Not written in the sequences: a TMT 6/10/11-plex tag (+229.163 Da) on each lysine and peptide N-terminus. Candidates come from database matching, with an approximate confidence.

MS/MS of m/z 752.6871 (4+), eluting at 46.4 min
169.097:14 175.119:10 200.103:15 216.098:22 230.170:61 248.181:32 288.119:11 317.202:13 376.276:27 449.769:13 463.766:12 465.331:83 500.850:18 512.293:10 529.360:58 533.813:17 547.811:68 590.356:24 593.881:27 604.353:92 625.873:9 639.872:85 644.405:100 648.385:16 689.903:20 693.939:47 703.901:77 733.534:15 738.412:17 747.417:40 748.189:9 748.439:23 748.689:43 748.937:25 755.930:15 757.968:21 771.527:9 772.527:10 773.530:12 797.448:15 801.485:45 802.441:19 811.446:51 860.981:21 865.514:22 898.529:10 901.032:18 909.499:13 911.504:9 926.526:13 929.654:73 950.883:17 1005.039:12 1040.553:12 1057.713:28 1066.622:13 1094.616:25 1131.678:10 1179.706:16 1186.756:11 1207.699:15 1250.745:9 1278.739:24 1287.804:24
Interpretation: SPRPTSAPAIAQSQVTEGAPVKK (prob. 99%)
Mods: only the fixed ones | Precursor mass error: -8.0 ppm | Explained intensity: 86% | Protein's organism: Equus caballus | Neutral mass: 3006.719 Da | Order not shown by the fragments: P2-A7, P20-V21
Fragment ions:
mz,ion
376.276,y1 +K
733.534,y2 +K
929.654,y4 +PV
465.331,y4^2
500.850,y5^2 +A
1057.713,y6 +G
529.360,y6^2
1186.756,y7 +E
593.881,y7^2
1287.804,y8 +T
644.405,y8^2
693.939,y9^2 +V
757.968,y10^2 +Q
801.485,y11^2 +S
865.514,y12^2 +Q
901.032,y13^2 +A
317.202,b1 +S
926.526,b7
463.766,b7^2
512.293,b8^2 +P
1094.616,b9 +A
547.811,b9^2
1207.699,b10 +I
604.353,b10^2
1278.739,b11 +A
639.872,b11^2
703.901,b12^2 +Q
747.417,b13^2 +S
811.446,b14^2 +Q
860.981,b15^2 +V
911.504,b16^2 +T
909.499,b7-17
738.412,b13-18^2
802.441,b14-18^2
898.529,a7
1066.622,a9
1179.706,a10
1250.745,a11
748.189,p-18^4
748.439,p-17^4
169.097,int(AP)
200.103,int(AQ)
216.098,int(QS)
288.119,int(TEG)
230.170,whole tag
748.689,p-17^4 iso1
748.937,p-17^4 iso2

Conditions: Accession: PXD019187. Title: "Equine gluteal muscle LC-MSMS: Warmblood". The origin of the sample is Equus caballus. The study asks which molecular changes drive myofibrillar myopathy (MFM) in Warmblood horses. Gluteus medius biopsies from 5 MFM and 4 control Warmblood horses were profiled by TMT10 quantitative proteomics alongside a separate mRNA-seq dataset. The sample: strain: Warmblood; material: gluteus medius muscle; mixed groups: myofibrillar myopathy and control horses in one TMT10 set; extract: RIPA buffer protein extract, tryptic peptides. For digestion, trypsin was used. Acquired on Q Exactive HF.